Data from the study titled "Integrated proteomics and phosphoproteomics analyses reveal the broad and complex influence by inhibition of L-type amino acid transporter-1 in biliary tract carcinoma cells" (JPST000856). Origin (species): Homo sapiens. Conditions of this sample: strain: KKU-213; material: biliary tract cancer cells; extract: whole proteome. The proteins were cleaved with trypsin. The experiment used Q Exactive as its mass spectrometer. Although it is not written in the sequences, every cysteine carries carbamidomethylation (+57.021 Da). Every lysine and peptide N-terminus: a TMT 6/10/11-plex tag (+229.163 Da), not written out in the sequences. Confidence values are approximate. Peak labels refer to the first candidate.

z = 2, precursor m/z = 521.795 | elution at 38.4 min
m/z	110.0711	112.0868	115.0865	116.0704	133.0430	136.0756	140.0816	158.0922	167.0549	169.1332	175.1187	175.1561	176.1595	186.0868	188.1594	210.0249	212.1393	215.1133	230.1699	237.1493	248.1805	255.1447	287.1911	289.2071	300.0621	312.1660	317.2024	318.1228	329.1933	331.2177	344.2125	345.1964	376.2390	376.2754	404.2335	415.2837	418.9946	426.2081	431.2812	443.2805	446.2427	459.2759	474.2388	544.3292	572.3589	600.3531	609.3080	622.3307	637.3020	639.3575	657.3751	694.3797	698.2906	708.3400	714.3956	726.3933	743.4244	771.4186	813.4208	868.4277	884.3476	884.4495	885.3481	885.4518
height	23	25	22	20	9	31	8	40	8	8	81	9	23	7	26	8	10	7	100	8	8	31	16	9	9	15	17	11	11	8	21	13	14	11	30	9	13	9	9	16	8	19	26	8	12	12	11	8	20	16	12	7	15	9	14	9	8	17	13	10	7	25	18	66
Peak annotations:
ion	m/z
y1	175.1187
y3	329.1933
y7	639.3575
y8	726.3933
b1	317.2024
b2	404.2335
b4	600.3531
b5	657.3751
b6	714.3956
b7	771.4186
y1-NH3	158.0922
y2-NH3	255.1447
y3-NH3	312.1660
y5-NH3	426.2081
y7-NH3	622.3307
a1	289.2071
a2	376.2390
a4	572.3589
a7	743.4244
immonium R-NH3	112.0868
whole tag	230.1699
Peptide call: SSPVGGGPR [high]
Calculated monoisotopic mass: 1041.5770 Da
Share of listed intensity explained: 43%
Cleavages seen: 7 of 8
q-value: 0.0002